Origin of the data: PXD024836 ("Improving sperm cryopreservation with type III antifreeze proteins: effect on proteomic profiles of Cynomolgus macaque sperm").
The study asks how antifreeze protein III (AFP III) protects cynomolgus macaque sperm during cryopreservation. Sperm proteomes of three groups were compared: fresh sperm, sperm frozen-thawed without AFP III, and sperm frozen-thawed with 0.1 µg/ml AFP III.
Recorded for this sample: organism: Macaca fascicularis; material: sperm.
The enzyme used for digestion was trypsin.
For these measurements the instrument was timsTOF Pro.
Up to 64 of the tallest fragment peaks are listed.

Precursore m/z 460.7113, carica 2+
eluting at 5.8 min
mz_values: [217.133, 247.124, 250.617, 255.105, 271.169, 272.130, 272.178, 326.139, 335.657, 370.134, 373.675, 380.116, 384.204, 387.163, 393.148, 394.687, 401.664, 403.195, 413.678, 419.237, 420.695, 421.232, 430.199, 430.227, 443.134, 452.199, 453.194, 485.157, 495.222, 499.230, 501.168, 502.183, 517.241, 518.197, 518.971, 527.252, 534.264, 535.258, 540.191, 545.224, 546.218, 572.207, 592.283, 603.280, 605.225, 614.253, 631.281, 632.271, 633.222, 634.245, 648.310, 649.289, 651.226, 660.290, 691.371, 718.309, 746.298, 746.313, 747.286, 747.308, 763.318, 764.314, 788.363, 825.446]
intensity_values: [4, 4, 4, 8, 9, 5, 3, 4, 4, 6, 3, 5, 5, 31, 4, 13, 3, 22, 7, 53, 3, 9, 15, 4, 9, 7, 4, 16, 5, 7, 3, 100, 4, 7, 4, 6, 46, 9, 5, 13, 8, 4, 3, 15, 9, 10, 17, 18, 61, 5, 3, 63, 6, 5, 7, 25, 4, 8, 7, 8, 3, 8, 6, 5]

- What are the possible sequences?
  DRDDMIR (99%)

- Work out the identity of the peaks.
  - b2-NH3, 255.105
- y2-NH3, 271.169
- b2, 272.130
- b3-NH3, 370.134
- b3, 387.163
- y6-NH3++, 394.687
- y6++, 403.195
- y3, 419.237
- parent-NH3++, 452.199
- b4-NH3, 485.157
- b4, 502.183
- y4-NH3, 517.241
- internal RDDM, 518.197
- y4, 534.264
- a5, 605.225
- y5-H2O, 631.281
- y5-NH3, 632.271
- b5, 633.222
- y5, 649.289
- a6, 718.309
- b6, 746.313
- y6-NH3, 788.363

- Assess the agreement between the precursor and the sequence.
  The calculated m/z comes out at 460.7164, for an error of -11.0 ppm.